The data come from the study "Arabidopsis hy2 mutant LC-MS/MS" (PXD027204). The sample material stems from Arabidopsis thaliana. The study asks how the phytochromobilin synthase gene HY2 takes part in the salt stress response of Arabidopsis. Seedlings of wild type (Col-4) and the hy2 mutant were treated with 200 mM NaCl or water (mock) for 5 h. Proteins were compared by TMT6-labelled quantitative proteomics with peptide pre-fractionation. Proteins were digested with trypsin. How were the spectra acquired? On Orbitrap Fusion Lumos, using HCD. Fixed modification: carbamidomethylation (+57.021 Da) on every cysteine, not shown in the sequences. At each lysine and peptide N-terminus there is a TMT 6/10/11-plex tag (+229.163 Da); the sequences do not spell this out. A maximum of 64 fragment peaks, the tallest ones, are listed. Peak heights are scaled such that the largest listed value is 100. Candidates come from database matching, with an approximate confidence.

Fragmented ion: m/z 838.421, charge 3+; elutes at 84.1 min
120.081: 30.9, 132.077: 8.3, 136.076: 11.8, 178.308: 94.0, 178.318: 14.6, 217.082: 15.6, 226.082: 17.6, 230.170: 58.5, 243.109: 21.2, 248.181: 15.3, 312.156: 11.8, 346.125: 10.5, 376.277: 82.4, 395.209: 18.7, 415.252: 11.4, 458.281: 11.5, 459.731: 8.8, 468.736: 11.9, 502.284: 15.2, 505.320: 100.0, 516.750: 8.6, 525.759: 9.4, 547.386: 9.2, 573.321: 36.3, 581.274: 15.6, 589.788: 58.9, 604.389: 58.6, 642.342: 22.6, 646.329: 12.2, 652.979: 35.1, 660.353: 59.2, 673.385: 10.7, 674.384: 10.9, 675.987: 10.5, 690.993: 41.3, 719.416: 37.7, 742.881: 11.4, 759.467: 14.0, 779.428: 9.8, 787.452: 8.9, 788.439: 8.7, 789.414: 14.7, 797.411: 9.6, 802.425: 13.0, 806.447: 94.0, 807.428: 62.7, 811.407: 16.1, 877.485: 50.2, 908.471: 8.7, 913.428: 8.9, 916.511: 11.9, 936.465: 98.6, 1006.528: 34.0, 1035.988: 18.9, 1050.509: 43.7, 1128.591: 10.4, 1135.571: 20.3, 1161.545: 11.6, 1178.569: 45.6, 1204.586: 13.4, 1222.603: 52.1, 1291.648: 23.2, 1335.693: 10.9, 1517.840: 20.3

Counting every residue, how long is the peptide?
Residues: 19.

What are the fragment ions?
376.277 y1 | 505.320 y2 | 604.389 y3 | 719.416 y4 | 806.447 y5 | 877.485 y6 | 1006.528 y7 | 1135.571 y8 | 1222.603 y9 | 1335.693 y10 | 415.252 b2 | 502.284 b3 | 573.321 b4 | 660.353 b5 | 807.428 b6 | 936.465 b7 | 1050.509 b8 | 1178.569 b9 | 1291.648 b10 | 788.439 y5-18 | 1204.586 y9-18 | 642.342 b5-18 | 789.414 b6-18 | 1161.545 b9-17 | 779.428 a6 | 908.471 a7 | 217.082 int. SE | 243.109 int. NQ | 346.125 int. SEE | 120.081 Imm-F | 230.170 intact tag

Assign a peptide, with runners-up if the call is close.
NASASFENQLSEEASDVEK
Match probability: 99%

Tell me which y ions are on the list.
y1, y2, y3, y4, y5, y6, y7, y8, y9 and y10.

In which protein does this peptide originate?
Protochlorophyllide reductase B, chloroplastic (PORB, P21218), residues 368 to 386; the same sequence is also encoded elsewhere (other genes: 2).